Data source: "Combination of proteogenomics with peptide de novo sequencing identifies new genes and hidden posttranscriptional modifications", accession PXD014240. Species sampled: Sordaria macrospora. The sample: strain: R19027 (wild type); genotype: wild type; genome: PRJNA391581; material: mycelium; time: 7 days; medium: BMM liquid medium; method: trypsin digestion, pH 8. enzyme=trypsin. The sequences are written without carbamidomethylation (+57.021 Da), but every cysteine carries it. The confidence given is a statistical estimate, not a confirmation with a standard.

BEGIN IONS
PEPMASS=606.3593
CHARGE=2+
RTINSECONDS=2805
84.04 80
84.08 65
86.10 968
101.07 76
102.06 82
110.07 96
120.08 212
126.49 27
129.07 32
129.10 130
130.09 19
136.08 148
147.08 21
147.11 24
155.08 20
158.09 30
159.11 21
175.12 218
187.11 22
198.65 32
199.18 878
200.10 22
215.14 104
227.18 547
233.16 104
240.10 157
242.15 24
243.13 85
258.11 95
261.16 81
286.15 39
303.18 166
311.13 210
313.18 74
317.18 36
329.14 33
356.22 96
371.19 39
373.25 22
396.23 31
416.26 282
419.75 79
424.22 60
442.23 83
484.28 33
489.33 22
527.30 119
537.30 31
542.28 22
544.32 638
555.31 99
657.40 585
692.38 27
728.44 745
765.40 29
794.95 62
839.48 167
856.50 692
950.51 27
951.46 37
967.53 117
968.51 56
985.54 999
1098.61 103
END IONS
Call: LLEQAIQLQR, probability 99%
Mods: none | Monoisotopic mass: 1210.7034 Da | Mass error: +0.6 ppm | Bonds covered: 9 of 9 | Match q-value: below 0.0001 | Stretches of unproven order: none
Assigned peaks:
84.04 imm E-H2O
86.10 imm L/I
101.07 imm Q
102.06 imm E
158.09 y1-NH3+
175.12 y1+
199.18 a2+
200.10 internal-QA
215.14 internal-LE-CO
227.18 b2+
240.10 internal-EQ-H2O
242.15 internal-IQ
243.13 internal-LE
258.11 internal-EQ
286.15 y2-NH3+
303.18 y2+
311.13 internal-EQA-H2O
313.18 internal-QAI
329.14 internal-EQA
356.22 b3+
371.19 internal-LEQ
416.26 y3+
442.23 internal-LEQA
484.28 b4+
527.30 y4-NH3+
537.30 b5-H2O+
544.32 y4+
555.31 b5+
657.40 y5+
728.44 y6+
839.48 y7-NH3+
856.50 y7+
967.53 y8-H2O+
968.51 y8-NH3+
985.54 y8+
1098.61 y9+